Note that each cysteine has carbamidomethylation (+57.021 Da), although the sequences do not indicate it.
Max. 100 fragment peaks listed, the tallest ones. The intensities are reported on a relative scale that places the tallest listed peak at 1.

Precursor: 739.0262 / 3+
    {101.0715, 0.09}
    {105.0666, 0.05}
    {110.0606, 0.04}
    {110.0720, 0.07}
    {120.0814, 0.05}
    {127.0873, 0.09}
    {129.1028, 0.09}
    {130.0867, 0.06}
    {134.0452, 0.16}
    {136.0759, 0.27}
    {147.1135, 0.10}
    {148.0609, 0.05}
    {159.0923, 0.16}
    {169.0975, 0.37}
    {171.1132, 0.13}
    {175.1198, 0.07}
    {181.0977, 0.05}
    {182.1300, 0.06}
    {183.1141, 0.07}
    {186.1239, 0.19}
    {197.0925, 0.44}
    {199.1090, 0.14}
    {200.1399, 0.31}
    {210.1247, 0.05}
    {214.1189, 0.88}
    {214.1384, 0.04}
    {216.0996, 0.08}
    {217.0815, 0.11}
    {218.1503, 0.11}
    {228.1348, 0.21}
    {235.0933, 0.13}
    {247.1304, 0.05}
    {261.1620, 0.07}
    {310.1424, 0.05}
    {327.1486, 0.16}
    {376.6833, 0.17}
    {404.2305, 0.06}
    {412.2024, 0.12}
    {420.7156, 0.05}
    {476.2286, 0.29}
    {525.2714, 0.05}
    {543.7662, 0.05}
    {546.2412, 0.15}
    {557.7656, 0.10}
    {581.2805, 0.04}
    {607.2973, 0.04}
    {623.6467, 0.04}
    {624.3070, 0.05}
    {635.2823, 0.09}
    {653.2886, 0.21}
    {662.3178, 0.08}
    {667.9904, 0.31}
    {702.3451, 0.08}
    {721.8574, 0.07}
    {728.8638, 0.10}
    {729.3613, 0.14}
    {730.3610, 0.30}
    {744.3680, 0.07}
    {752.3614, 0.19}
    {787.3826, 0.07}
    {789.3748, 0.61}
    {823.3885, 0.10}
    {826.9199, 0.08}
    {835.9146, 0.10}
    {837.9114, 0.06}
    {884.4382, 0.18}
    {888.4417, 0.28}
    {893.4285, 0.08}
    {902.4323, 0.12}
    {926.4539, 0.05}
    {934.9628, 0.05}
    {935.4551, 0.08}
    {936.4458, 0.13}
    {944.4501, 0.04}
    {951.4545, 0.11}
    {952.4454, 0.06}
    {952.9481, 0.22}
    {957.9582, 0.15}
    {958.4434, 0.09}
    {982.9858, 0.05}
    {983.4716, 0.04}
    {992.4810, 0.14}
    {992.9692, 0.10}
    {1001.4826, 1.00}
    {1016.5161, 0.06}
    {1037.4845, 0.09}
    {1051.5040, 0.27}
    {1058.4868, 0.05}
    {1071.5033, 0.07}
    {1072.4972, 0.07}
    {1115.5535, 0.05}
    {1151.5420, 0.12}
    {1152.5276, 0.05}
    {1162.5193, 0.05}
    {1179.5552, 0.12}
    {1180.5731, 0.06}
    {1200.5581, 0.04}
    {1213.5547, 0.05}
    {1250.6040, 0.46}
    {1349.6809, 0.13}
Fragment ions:
| m/z | ion |
|---|---|
| 134.0452 | y1 +D |
| 235.0933 | y2 +T |
| 546.2412 | y5 +PVD |
| 702.3451 | y6 +R |
| 789.3748 | y7 +S |
| 888.4417 | y8 +V |
| 1051.5040 | y9 +Y |
| 1179.5552 | y10 +Q |
| 1250.6040 | y11 +A |
| 1349.6809 | y12 +V |
| 787.3826 | y14^2 +SH |
| 837.9114 | y15^2 +T |
| 902.4323 | y16^2 +E |
| 952.9481 | y17^2 +T |
| 1001.4826 | y18^2 +P |
| 667.9904 | y18^3 |
| 1058.4868 | y19^2 +N |
| 214.1189 | b2 +VN |
| 217.0815 | y2-18 |
| 581.2805 | y10-18^2 |
| 893.4285 | y16-18^2 |
| 944.4501 | y17-17^2 |
| 992.4810 | y18-18^2 |
| 992.9692 | y18-17^2 |
| 197.0925 | b2-17 |
| 624.3070 | b6-18 |
| 186.1239 | a2 |
| 171.1132 | int. VA |
| 181.0977 | int. PT-18 |
| 199.1090 | int. PT |
| 653.2886 | int. PTETSH |
| 101.0715 | Q immonium |
| 110.0720 | H immonium |
| 136.0759 | Y immonium |
Proposed peptides:
* VNPTETSHVAQYVSRPVDTD (99%)
Modifications: none | Molecular formula: C94H147N27O35 | Matched intensity: 53% | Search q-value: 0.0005 | Taxon: Marchantia polymorpha | Observed mass: 2214.057 Da | Termini: one end was not made by the enzyme

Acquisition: The origin of the sample is Marchantia polymorpha. Digest: trypsin. Acquired on Q Exactive with HCD.